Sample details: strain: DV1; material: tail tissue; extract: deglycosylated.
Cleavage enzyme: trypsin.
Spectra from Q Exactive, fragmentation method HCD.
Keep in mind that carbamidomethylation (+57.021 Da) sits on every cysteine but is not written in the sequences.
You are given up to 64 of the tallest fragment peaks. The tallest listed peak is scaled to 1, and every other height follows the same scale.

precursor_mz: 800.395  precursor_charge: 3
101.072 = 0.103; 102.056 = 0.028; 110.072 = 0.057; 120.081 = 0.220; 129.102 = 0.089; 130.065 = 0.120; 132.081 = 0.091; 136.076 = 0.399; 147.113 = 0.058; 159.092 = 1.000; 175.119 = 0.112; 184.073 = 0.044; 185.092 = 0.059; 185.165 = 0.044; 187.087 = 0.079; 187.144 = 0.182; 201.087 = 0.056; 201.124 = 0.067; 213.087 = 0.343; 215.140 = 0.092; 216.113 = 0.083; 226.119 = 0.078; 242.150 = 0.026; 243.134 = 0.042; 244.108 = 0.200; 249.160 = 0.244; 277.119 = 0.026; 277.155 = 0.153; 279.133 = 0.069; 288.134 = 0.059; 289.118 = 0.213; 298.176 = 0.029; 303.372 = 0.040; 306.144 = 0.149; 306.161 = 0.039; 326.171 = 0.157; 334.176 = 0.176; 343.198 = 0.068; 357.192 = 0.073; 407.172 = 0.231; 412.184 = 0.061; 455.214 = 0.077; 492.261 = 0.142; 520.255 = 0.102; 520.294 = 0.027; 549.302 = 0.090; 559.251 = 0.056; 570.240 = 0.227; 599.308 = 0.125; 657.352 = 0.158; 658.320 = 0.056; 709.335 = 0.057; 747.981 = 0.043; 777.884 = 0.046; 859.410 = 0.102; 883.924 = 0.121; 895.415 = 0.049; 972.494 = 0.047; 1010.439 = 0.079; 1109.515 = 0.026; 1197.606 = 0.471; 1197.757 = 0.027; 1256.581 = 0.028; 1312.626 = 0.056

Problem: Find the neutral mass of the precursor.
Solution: A neutral mass of 2398.163 Da follows from (m/z − 1.00728) × 3.

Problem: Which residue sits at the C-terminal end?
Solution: The residue is arginine (R).

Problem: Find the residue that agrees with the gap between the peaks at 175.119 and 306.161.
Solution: The gap amounts to 131.042; the matching residue is methionine (M) at residue mass 131.040.

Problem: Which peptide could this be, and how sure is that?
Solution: IYGWLPDIEDPQLSN[Deamidated]HTLMR, high, 98%

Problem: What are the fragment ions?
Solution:
- 101.072: immonium Q
- 102.056: immonium E
- 110.072: immonium H
- 136.076: immonium Y
- 159.092: immonium W
- 175.119: y1
- 185.092: int PD-CO
- 187.144: int TL-CO
- 201.124: int LS
- 213.087: int PD
- 215.140: int TL
- 216.113: int GW-CO
- 226.119: int PQ
- 242.150: int QL
- 243.134: int IE
- 244.108: int GW
- 249.160: a2
- 277.155: b2
- 306.161: y2
- 326.171: int LPD
- 334.176: b3
- 357.192: int GWL
- 407.172: int YGW
- 455.214: int PDIE
- 492.261: a4
- 520.255: b4
- 520.294: y4
- 570.240: int PDIED
- 599.308: y10(2+)
- 657.352: y5
- 777.884: y13(2+)
- 859.410: y7
- 883.924: y15(2+)
- 972.494: y8
- 1197.606: y10
- 1312.626: y11

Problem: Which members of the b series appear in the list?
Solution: b2, b3 and b4.

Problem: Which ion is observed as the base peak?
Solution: m/z 159.092: immonium W, the immonium ion of tryptophan.

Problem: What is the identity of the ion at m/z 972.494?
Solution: Assignment for m/z 972.494: y8, i.e. the last 8 residues (LSNHTLMR), charge 1+.